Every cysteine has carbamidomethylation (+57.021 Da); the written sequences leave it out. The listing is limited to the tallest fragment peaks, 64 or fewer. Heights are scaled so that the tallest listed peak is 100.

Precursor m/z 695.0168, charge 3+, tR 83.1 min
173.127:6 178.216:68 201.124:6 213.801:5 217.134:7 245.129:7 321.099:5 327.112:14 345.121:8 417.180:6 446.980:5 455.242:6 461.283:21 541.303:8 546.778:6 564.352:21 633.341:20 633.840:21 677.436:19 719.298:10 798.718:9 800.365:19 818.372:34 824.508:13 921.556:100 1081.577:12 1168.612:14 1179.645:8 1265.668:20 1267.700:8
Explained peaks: 564.352 = y4, 677.436 = y5 +I, 824.508 = y6 +F, 921.556 = y7 +P, 461.283 = y7++, 1081.577 = y8 +C, 541.303 = y8++, 1168.612 = y9 +S, 1265.668 = y10 +P, 633.341 = y10++, 719.298 = b5, 818.372 = b6 +V, 800.365 = b6-H2O, 217.134 = internal PF-CO, 245.129 = internal PF, 327.112 = internal PSC-H2O, 345.121 = internal PSC, 633.840 = y10++ iso1
Shortlist:
1) EK[GG]SEMVPSCPFIYIIR, very strong, 99%
Molecular formula: C93H147N23O27S2
Bond coverage: 8 of 15
Protein: Nuclear pore complex protein Nup85 (NUP85, Q9BW27)
Position in protein: 43-58
Taxon: Homo sapiens
Precursor neutral mass: 2082.029 Da

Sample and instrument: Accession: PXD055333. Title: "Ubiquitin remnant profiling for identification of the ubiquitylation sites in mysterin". Derived from Homo sapiens. The sample: strain: HEK293T; material: cells; extract: K-ε-GG ubiquitin remnant peptide enrichment. Digestion: trypsin. Instrument: Orbitrap Fusion Lumos, HCD.